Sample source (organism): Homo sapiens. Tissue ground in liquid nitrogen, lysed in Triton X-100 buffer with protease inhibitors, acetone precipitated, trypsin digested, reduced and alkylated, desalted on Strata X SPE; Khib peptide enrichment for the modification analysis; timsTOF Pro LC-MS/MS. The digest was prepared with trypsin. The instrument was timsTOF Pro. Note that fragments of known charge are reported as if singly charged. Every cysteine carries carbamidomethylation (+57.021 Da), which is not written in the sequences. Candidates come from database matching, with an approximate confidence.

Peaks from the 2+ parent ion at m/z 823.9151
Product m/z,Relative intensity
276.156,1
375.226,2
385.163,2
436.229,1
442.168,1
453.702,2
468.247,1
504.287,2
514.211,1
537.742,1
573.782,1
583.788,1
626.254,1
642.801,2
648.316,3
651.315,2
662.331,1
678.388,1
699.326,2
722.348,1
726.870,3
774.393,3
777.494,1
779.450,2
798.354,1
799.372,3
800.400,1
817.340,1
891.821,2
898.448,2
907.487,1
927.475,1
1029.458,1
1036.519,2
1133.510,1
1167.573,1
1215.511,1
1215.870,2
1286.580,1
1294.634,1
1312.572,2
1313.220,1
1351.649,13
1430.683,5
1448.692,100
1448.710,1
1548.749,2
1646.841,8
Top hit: VVPGEEEQKFEVEK
Estimated confidence: confident
Formula: C73H115N17O26
Calculated mass: 1645.8199 Da
Precursor mass error: -2.6 ppm
Explained intensity: 71%
Bonds covered: 8 of 13
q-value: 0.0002
Protein match: Tissue-type plasminogen activator (PLAT, P00750)
Observed mass: 1645.816 Da
Stretches of unproven order: Q8-E11, E13-K14
Peak annotations: 1448.692 (y12) | 1351.649 (y11) | 1646.841 (p) | 1430.683 (y12-H2O) | 774.393 (y13^2) | 504.287 (internal-KFEV) | 375.226 (y3) | 1036.519 (y8) | 907.487 (y7) | 1294.634 (y10) | 722.348 (b7-H2O) | 276.156 (y2)